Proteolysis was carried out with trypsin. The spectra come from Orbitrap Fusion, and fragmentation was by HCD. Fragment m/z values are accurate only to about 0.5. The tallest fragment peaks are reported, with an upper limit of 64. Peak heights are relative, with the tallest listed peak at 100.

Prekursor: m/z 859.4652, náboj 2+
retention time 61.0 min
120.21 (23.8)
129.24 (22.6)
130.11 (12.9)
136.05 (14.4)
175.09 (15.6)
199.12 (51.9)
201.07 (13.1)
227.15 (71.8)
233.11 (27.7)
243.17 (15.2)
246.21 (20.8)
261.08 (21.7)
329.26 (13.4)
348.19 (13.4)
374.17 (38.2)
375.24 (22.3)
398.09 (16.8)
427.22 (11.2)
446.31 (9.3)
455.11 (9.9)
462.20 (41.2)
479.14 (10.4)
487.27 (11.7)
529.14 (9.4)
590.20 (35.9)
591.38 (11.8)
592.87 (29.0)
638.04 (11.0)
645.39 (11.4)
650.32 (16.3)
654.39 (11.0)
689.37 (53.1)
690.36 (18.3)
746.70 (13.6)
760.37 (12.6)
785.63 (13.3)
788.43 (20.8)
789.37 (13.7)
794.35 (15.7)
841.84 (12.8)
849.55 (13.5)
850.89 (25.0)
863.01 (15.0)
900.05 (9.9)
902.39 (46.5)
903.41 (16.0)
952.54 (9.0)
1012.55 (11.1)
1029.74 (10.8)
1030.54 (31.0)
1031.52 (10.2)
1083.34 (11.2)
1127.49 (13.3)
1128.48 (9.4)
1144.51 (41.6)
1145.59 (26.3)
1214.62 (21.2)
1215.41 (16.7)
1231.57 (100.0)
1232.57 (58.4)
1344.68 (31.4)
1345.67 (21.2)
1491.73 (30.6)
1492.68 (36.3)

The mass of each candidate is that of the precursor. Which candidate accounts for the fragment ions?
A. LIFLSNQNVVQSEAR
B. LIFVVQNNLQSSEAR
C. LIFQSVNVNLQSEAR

LIFLSNQNVVQSEAR (A). Matches among the b and y ions: 19 for A, 9 for B and 12 for C.

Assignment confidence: 99%
Peak assignments:
ion	m/z
y1	175.09
a2	199.12
b2	227.15
y2	246.21
b3	374.17
y4	462.20
b4	487.27
y5	590.20
y5 isotope	591.38
y6	689.37
y6 isotope	690.36
y7	788.43
y7 isotope	789.37
y8	902.39
y8 isotope	903.41
b9-NH3	1012.55
y9	1030.54
y9 isotope	1031.52
y10-NH3	1127.49
y10-NH3 isotope	1128.48
y10	1144.51
y10 isotope	1145.59
y11	1231.57
y11 isotope	1232.57
y12	1344.68
y12 isotope	1345.67
y13	1491.73